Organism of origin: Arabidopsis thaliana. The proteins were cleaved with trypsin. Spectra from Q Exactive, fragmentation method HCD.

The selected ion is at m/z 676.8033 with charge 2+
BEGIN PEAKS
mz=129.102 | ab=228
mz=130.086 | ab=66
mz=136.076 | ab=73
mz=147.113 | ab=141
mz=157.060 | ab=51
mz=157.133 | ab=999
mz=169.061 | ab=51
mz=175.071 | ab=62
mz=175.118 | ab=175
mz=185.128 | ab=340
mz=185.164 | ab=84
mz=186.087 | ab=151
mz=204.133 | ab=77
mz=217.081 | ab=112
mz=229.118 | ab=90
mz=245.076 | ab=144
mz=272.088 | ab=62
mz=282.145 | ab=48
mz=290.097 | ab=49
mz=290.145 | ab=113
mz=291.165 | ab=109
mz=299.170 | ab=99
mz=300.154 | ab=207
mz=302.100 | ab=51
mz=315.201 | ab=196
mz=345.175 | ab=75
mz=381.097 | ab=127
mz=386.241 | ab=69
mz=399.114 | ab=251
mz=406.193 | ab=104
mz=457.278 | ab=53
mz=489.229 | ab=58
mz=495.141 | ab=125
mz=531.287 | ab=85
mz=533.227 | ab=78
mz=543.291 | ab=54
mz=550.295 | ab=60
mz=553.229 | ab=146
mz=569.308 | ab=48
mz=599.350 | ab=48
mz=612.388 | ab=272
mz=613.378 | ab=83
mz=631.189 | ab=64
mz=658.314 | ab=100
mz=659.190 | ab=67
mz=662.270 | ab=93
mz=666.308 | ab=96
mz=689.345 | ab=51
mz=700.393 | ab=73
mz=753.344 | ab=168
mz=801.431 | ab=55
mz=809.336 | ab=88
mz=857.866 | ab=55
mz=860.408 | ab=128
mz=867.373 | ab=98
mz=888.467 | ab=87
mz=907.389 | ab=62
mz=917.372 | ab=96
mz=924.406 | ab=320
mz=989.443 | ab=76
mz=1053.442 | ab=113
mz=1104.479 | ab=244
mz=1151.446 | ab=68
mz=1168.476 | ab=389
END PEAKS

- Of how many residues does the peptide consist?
  13 amino acid residues.

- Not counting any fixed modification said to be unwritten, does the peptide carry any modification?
  Yep: oxidation on M9.

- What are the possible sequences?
  AIDEGNSLM(ox)DSGK
Estimated probability: 0.99

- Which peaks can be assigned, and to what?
  157.133  a2
1168.476  y11
185.128  b2
924.406  y9
1104.479  y11-CH4SO
129.102  y1-H2O
300.154  b3
753.344  y7
553.229  y5
245.076  internal DE
147.113  y1
860.408  y9-CH4SO
1053.442  y10
217.081  internal DE-CO
291.165  y3
406.193  y4
867.373  y8
666.308  y6
229.118  internal ID
204.133  y2
989.443  y10-CH4SO
1151.446  y11-NH3
130.086  y1-NH3
907.389  y9-NH3
489.229  y5-CH4SO
302.100  internal DEG
689.345  y7-CH4SO
282.145  b3-H2O

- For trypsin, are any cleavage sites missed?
  The peptide contains none.